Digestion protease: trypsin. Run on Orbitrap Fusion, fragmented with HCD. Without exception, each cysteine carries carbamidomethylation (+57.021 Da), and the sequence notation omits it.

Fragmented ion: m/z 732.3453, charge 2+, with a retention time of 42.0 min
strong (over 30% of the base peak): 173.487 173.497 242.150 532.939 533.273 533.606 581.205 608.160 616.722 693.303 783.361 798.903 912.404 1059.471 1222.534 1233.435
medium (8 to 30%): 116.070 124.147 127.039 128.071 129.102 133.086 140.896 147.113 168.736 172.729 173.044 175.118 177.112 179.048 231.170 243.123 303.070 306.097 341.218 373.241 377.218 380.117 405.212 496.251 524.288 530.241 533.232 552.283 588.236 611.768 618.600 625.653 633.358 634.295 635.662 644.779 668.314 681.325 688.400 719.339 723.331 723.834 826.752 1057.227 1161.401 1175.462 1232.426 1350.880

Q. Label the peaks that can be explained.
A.
ion	m/z
y1	175.118
y4	496.251
y7	783.361
y8	912.404
y9	1059.471
y9^2	530.241
y10	1222.534
y10^2	611.768
y11^2	668.314
b3	242.150
b4	405.212
b5	552.283
b6	681.325
a4	377.218
a5	524.288
precursor-H2O^2	723.331
precursor-NH3^2	723.834

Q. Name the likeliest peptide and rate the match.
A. GALYFEGTEGTYR
Est. probability: 99%

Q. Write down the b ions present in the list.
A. b3, b4, b5 and b6.

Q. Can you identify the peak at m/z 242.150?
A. The ion at m/z 242.150 is b3, corresponding to the first 3 residues (GAL), charge 1+.

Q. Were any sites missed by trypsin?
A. There are none.